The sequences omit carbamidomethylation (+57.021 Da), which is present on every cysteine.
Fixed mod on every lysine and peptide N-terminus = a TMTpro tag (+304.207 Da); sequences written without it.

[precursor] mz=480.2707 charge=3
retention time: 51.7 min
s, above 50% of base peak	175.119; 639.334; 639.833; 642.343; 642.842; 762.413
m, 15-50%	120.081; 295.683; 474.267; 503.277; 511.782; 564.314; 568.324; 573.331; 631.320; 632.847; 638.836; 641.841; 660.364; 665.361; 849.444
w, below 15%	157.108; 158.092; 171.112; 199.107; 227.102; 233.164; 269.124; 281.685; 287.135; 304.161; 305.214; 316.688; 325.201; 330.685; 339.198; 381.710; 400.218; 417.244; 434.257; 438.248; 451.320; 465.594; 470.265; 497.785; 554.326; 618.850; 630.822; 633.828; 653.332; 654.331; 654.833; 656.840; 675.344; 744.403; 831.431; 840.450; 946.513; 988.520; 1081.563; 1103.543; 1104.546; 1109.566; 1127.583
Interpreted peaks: y1 +R 175.119, y2 +E 304.161, y3 +L 417.244, y4 +F 564.314, y5 +T 665.361, y6 +P 762.413, y6++ 381.710, y7 +S 849.444, y8++ +R 503.277, b1 +E 434.257, b2++ +R 295.683, b3++ +S 339.198, b5++ +PT 438.248, b6++ +F 511.782, b7++ +L 568.324, b8++ +E 632.847, y1-H2O 157.108, y1-NH3 158.092, y2-NH3 287.135, y3-NH3 400.218, y6-H2O 744.403, y7-H2O 831.431, y8-NH3 988.520, b2-NH3 573.331, b3-NH3 660.364, b3-NH3++ 330.685, parent-H2O+++ 474.267, internal PT-CO 171.112, internal PT 199.107, immonium F 120.081, whole tag 305.214
Leading candidate: ERSPTFLER
Match confidence: 0.99
Runners-up: none found
Formula: C57[13C]7H104N16[15N]2O19
Theoretical neutral mass: 1437.7901 Da
Precursor error: +0.1 ppm
Intensity explained: 50%
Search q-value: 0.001
Protein match: Electrogenic sodium bicarbonate cotransporter 1 (SLC4A4, Q9Y6R1)
Location: 1067-1075

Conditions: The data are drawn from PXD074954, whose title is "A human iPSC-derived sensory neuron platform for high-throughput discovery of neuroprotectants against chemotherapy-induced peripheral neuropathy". Species: Homo sapiens. Recorded for this sample: run type: fraction series; extract: Fe-NTA phosphopeptide enrichment; fraction: 10. Protease for the digest: trypsin. Acquired on Orbitrap Ascend with HCD.